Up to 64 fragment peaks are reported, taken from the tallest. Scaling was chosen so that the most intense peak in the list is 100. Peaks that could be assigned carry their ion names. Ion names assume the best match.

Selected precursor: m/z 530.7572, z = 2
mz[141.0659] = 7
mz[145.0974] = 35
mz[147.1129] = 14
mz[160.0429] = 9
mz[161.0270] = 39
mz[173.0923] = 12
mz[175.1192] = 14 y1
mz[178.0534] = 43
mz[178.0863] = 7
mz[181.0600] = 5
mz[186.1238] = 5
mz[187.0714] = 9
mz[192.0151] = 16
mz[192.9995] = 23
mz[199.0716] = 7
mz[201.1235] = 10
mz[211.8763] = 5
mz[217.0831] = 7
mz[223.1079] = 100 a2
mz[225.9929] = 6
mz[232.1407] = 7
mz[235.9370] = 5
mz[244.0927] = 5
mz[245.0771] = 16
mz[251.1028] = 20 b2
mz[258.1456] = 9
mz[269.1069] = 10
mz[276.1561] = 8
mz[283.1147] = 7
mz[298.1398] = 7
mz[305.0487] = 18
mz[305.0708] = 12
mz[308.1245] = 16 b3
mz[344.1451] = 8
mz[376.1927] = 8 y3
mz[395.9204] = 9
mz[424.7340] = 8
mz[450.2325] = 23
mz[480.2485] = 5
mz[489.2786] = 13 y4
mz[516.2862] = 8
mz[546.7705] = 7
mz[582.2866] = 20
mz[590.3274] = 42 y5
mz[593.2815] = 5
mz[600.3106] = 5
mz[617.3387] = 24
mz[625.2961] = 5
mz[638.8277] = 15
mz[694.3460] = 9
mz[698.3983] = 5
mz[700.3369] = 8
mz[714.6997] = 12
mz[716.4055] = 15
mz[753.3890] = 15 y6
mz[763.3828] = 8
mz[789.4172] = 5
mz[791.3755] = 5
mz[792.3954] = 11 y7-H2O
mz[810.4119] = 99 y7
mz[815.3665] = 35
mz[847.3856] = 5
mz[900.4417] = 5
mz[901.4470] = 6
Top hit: SYGYTINSR - secure, 99%
Mods: none | Formula: C46H69N13O16 | Precursor error: +1.2 ppm | Bond coverage: 6 of 8 | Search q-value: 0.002 | Organism: Mus musculus | Order not fixed by the main ion series: S1-Y2, N7-S8

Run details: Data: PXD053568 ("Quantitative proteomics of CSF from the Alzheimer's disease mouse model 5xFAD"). Sample: Mus musculus. Sample conditions: material: cerebrospinal fluid. The proteins were cleaved with trypsin. Instrument and fragmentation method: Q Exactive HF, HCD.